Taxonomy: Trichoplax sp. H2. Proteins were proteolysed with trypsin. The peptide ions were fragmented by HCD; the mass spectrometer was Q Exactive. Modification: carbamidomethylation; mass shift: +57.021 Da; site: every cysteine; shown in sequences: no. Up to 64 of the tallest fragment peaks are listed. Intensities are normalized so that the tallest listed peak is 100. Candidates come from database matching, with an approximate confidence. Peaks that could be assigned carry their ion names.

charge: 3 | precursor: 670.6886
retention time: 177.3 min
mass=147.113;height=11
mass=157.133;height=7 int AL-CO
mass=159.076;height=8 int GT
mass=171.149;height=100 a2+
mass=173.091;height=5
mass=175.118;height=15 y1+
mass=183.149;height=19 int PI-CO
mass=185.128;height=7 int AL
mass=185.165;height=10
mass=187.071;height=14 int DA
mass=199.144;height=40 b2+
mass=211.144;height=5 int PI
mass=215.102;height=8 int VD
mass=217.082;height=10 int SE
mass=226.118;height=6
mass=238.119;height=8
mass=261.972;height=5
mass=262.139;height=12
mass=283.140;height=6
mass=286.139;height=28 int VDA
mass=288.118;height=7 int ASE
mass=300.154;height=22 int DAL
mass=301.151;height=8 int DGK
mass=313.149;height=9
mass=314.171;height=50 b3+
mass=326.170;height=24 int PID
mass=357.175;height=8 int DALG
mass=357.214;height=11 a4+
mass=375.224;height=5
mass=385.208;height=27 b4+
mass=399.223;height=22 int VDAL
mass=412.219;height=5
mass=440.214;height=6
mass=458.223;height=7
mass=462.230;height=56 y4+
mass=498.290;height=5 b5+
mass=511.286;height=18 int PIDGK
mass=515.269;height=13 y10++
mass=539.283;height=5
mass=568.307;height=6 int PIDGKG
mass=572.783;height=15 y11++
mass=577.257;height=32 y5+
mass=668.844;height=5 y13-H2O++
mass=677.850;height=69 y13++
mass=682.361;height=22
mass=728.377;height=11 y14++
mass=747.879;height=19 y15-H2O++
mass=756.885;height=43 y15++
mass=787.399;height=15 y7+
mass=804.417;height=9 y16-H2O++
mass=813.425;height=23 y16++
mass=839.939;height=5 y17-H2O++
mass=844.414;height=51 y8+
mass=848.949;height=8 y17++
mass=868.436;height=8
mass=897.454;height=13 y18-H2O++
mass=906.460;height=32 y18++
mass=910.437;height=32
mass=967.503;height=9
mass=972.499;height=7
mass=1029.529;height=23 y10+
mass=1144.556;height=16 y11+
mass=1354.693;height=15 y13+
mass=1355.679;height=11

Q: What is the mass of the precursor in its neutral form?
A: In daltons, 2009.044, from (m/z − 1.00728) × 3.

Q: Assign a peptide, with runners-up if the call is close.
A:
  VVDALGTPIDGKGPIN[Deamidated]ASER (confidence 99%)

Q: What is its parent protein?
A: ATP synthase subunit alpha (TRIADDRAFT_63713, B3RR48, Trichoplax adhaerens), residues 51 to 70.

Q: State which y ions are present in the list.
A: y1, y4, y5, y7, y8, y10, y11, y13, y14, y15, y16, y17 and y18.

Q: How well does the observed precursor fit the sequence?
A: With a calculated m/z of 670.6883, the error comes to +0.5 ppm.